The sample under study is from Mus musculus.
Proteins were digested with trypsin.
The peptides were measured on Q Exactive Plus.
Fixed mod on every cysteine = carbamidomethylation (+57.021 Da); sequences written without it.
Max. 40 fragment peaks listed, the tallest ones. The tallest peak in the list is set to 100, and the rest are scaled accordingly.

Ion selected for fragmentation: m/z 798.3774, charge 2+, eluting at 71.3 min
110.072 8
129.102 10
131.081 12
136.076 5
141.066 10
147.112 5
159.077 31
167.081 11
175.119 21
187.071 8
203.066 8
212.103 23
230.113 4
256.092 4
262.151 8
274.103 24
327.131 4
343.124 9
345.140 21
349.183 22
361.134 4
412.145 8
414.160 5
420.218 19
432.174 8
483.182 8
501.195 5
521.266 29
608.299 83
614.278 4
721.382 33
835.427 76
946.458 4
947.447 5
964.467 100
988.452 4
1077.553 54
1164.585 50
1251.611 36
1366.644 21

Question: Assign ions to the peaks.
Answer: {"y1": 175.119, "y2": 262.151, "y3": 349.183, "y4": 420.218, "y5": 521.266, "y6": 608.299, "y7": 721.382, "y8": 835.427, "y9": 964.467, "y10": 1077.553, "y11": 1164.585, "y12": 1251.611, "y13": 1366.644, "b2": 159.077, "b3": 230.113, "b4": 345.140, "b5": 432.174, "b10": 988.452, "y9-H2O": 946.458, "y9-NH3": 947.447, "b2-H2O": 141.066, "b3-H2O": 212.103, "b4-H2O": 327.131, "b5-H2O": 414.160, "b6-H2O": 501.195, "b7-H2O": 614.278, "a2": 131.081, "int AD": 187.071, "int DS": 203.066, "int SAD-H2O": 256.092, "int SAD": 274.103, "int SADS": 361.134}

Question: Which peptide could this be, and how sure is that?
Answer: ASADSSLENLSTASSR 99%

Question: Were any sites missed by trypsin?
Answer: Missed sites: 0.

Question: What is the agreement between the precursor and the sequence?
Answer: Taking 798.3790 as the calculated m/z, the error equals -2.0 ppm.

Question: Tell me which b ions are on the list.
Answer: b2, b3, b4, b5 and b10.